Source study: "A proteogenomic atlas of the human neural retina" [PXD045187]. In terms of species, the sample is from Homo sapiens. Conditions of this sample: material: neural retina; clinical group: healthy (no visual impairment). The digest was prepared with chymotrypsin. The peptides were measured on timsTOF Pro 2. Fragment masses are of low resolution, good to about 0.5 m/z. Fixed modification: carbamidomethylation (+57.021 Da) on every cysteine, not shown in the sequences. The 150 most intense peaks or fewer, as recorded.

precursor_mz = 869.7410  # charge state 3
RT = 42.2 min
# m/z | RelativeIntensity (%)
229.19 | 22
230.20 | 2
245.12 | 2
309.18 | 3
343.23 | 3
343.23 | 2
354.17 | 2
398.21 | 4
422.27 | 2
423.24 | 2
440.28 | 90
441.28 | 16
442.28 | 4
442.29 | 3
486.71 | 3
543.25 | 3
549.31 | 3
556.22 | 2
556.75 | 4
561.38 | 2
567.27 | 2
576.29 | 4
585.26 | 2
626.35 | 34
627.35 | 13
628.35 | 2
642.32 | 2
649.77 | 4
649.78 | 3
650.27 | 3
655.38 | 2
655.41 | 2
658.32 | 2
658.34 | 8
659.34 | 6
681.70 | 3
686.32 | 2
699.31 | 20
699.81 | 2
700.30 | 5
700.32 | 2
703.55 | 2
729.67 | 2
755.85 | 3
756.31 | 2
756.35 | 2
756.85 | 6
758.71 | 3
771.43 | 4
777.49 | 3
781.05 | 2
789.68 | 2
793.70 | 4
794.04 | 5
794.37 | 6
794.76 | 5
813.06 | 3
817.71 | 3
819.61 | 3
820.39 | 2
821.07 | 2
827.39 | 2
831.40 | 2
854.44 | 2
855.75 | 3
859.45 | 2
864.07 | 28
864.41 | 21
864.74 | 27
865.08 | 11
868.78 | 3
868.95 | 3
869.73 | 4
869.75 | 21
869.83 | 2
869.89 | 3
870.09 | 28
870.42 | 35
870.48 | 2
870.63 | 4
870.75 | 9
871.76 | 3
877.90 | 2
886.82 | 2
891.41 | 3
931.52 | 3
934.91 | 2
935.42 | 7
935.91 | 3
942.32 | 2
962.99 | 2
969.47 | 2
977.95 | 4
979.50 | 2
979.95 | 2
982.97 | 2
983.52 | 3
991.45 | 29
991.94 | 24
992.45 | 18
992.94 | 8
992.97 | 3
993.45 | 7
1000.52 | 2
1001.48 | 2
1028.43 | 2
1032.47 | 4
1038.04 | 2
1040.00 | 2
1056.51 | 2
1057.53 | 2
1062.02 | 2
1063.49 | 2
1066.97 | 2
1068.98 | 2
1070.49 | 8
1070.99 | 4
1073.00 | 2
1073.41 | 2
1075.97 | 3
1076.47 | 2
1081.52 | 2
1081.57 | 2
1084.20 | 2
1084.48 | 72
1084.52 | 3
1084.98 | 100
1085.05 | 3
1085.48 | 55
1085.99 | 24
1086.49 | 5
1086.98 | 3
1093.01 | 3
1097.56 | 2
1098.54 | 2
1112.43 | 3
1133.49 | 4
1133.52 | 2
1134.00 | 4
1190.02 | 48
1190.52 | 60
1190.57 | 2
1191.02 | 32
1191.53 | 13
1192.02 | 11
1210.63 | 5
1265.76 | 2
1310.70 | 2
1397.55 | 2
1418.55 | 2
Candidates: {"TDHSDAGADELGEVIKDDIWPNPL": "98%"}
Molecular formula: C113H171N29O42
Mass error: -4.8 ppm
Bond coverage: 7 of 23
Organism: Homo sapiens
Observed mass: 2606.201 Da
Residues whose order the peaks leave open: T1-L11, G12-V14, I15-D17, D18-I19, P23-L24
What each peak is:
229.19: y2
343.23: y3
440.28: y4
626.35: y5
854.44: y7
1210.63: y10
1112.43: b11
1397.55: b14
699.31: b14^2+
991.94: b19^2+
1084.98: b20^2+
1190.52: b22^2+
864.07: precursor-H2O^3+